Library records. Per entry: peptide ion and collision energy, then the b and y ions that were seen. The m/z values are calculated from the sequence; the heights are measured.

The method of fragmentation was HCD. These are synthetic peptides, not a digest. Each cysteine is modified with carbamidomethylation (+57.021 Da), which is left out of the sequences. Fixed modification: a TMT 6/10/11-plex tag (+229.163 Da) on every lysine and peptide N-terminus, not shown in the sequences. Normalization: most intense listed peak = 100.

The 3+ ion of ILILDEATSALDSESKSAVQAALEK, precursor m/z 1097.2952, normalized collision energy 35
1) 1484.841 : 21.4% b12
2) 1474.316 : 21.4% y24 2+
3) 1457.805 : 7.1% b24 2+
4) 1417.774 : 28.6% y23 2+
5) 1393.284 : 7.1% b23 2+
6) 1361.232 : 50.0% y22 2+
7) 1336.742 : 14.3% b22 2+
8) 1304.690 : 35.7% y21 2+
9) 1301.223 : 14.3% b21 2+
10) 1265.704 : 14.3% b20 2+
11) 1256.730 : 7.1% b10
12) 1247.176 : 50.0% y20 2+
13) 1201.675 : 21.4% b19 2+
14) 1185.693 : 7.1% b9
15) 1182.655 : 21.4% y19 2+
16) 1152.141 : 14.3% b18 2+
17) 1147.136 : 28.6% y18 2+
18) 1145.673 : 28.6% y9
19) 1116.622 : 14.3% b17 2+
20) 1098.661 : 14.3% b8
21) 1096.612 : 42.8% y17 2+
22) 1073.106 : 14.3% b16 2+
23) 1058.641 : 14.3% y8
24) 1053.096 : 14.3% y16 2+
25) 1017.578 : 14.3% y15 2+
26) 997.613 : 21.4% b7
27) 987.604 : 21.4% y7
28) 961.036 : 21.4% y14 2+
29) 926.576 : 35.7% b6
30) 903.522 : 100.0% y13 2+
31) 888.535 : 28.6% y6
32) 860.006 : 7.1% y12 2+
33) 797.533 : 64.3% b5
34) 795.485 : 28.6% y11 2+
35) 760.477 : 28.6% y5
36) 751.969 : 7.1% y10 2+
37) 689.440 : 28.6% y4
38) 682.506 : 35.7% b4
39) 618.402 : 21.4% y3
40) 569.422 : 78.6% b3
41) 505.318 : 28.6% y2
42) 456.338 : 78.6% b2
43) 376.276 : 42.8% y1
44) 343.254 : 71.4% b1

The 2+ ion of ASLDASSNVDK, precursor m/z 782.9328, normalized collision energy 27
1) 1189.590 : 66.7% b10
2) 949.515 : 66.7% y7
3) 616.350 : 66.7% b4
4) 376.276 : 100.0% y1

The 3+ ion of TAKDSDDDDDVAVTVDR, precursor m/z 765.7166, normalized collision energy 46
1) 1421.603 : 4.0% y13
2) 1334.571 : 1.0% y12
3) 1219.544 : 5.0% y11
4) 1104.517 : 7.0% y10
5) 989.490 : 9.0% y9
6) 874.463 : 14.0% y8
7) 853.910 : 2.0% b12 2+
8) 818.391 : 4.0% b11 2+
9) 768.857 : 62.0% b10 2+
10) 759.436 : 30.0% y7
11) 711.343 : 19.0% b9 2+
12) 660.367 : 11.0% y6
13) 653.830 : 13.0% b8 2+
14) 596.317 : 16.0% b7 2+
15) 589.330 : 6.0% y5
16) 538.803 : 17.0% b6 2+
17) 490.262 : 11.0% y4
18) 481.290 : 2.0% b5 2+
19) 437.774 : 25.0% b4 2+
20) 402.255 : 11.0% b2
21) 389.214 : 6.0% y3
22) 380.260 : 4.0% b3 2+
23) 331.218 : 21.0% b1
24) 290.146 : 9.0% y2
25) 175.119 : 100.0% y1

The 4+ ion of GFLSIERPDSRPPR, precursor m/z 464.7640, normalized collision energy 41
1) 876.503 : 2.0% b6
2) 747.460 : 3.0% b5
3) 634.376 : 12.0% b4
4) 622.845 : 23.0% b9 2+
5) 612.358 : 1.0% y5
6) 565.332 : 1.0% b8 2+
7) 547.344 : 9.0% b3
8) 516.806 : 4.0% b7 2+
9) 434.260 : 24.0% b2
10) 412.722 : 5.0% y7 2+
11) 369.224 : 34.0% y3
12) 306.682 : 100.0% y5 2+
13) 287.192 : 10.0% b1
14) 272.172 : 6.0% y2
15) 263.166 : 2.0% y4 2+
16) 243.133 : 1.0% y6 3+
17) 185.116 : 6.0% y3 2+
18) 175.119 : 20.0% y1

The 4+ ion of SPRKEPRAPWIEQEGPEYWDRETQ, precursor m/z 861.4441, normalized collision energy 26
1) 1409.597 : 8.0% y11
2) 1305.198 : 2.0% b18 2+
3) 1280.554 : 25.0% y10
4) 1223.533 : 20.0% y9
5) 1194.056 : 13.0% y19 2+
6) 1126.480 : 9.0% y8
7) 1110.618 : 30.0% b15 2+
8) 1099.567 : 7.0% b23 3+
9) 1082.107 : 28.0% b14 2+
10) 1065.884 : 6.0% b22 3+
11) 1017.586 : 14.0% b13 2+
12) 997.437 : 27.0% y7
13) 970.836 : 23.0% b20 3+
14) 953.557 : 19.0% b12 2+
15) 932.494 : 5.0% b19 3+
16) 889.036 : 7.0% b11 2+
17) 870.467 : 28.0% b18 3+
18) 834.374 : 38.0% y6
19) 832.493 : 3.0% b10 2+
20) 816.113 : 62.0% b17 3+
21) 773.099 : 8.0% b16 3+
22) 769.331 : 3.0% y12 2+
23) 740.748 : 74.0% b15 3+
24) 721.741 : 100.0% b14 3+
25) 705.302 : 2.0% y11 2+
26) 678.727 : 37.0% b13 3+
27) 648.295 : 17.0% y5
28) 640.781 : 17.0% y10 2+
29) 636.040 : 49.0% b12 3+
30) 612.270 : 37.0% y9 2+
31) 593.026 : 7.0% b11 3+
32) 555.331 : 4.0% b10 3+
33) 533.268 : 25.0% y4
34) 528.832 : 41.0% b5 2+
35) 499.222 : 3.0% y7 2+
36) 464.311 : 3.0% b4 2+
37) 460.954 : 4.0% b8 3+
38) 437.275 : 4.0% b7 3+
39) 417.691 : 2.0% y6 2+
40) 317.202 : 2.0% b1
41) 285.682 : 2.0% b3 2+
42) 248.124 : 7.0% y2
43) 147.076 : 15.0% y1

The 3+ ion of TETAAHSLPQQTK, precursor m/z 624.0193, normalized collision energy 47
1) 927.473 : 2.0% b7
2) 840.441 : 5.0% b6
3) 830.493 : 17.0% y5
4) 733.441 : 7.0% y4
5) 703.382 : 100.0% b5
6) 633.338 : 17.0% b10 2+
7) 632.345 : 78.0% b4
8) 605.382 : 21.0% y3
9) 561.308 : 32.0% b3
10) 477.323 : 24.0% y2
11) 464.240 : 9.0% b7 2+
12) 460.260 : 14.0% b2
13) 420.724 : 10.0% b6 2+
14) 415.750 : 1.0% y5 2+
15) 376.276 : 22.0% y1
16) 331.218 : 6.0% b1

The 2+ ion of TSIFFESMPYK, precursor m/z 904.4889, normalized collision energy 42
1) 1041.545 : 27.0% b7
2) 954.513 : 30.0% b6
3) 854.464 : 11.0% y5
4) 825.471 : 25.0% b5
5) 767.432 : 15.0% y4
6) 678.402 : 59.0% b4
7) 636.392 : 96.0% y3
8) 539.339 : 23.0% y2
9) 531.334 : 82.0% b3
10) 418.250 : 100.0% b2
11) 376.276 : 100.0% y1
12) 331.218 : 46.0% b1

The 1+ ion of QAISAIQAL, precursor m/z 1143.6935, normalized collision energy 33
1) 1012.599 : 23.0% b8
2) 941.562 : 47.0% b7
3) 813.503 : 69.0% b6
4) 700.419 : 100.0% b5
5) 629.382 : 66.0% b4
6) 542.350 : 70.0% b3
7) 429.266 : 67.0% b2
8) 358.229 : 41.0% b1
9) 331.198 : 2.0% y3

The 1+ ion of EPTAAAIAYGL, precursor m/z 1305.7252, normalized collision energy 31
1) 1174.631 : 7.0% b10
2) 1117.609 : 19.0% b9
3) 954.546 : 63.0% b8
4) 947.520 : 4.0% y10
5) 883.509 : 72.0% b7
6) 770.425 : 100.0% b6
7) 699.387 : 59.0% b5
8) 628.350 : 32.0% b4
9) 557.313 : 13.0% b3
10) 456.266 : 5.0% b2
11) 359.213 : 55.0% b1
12) 352.187 : 2.0% y3

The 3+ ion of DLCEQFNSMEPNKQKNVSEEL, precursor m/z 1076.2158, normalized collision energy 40
1) 1744.000 : 4.0% y11
2) 1483.640 : 6.0% b10
3) 1354.597 : 4.0% b9
4) 1223.556 : 11.0% b8
5) 1176.617 : 3.0% y16 2+
6) 1175.647 : 3.0% y8
7) 1136.524 : 14.0% b7
8) 1047.588 : 7.0% y7
9) 1022.481 : 16.0% b6
10) 875.413 : 55.0% b5
11) 872.504 : 11.0% y11 2+
12) 766.956 : 2.0% y9 2+
13) 747.354 : 48.0% b4
14) 618.312 : 46.0% b3
15) 458.281 : 38.0% b2
16) 345.197 : 100.0% b1
17) 132.102 : 2.0% y1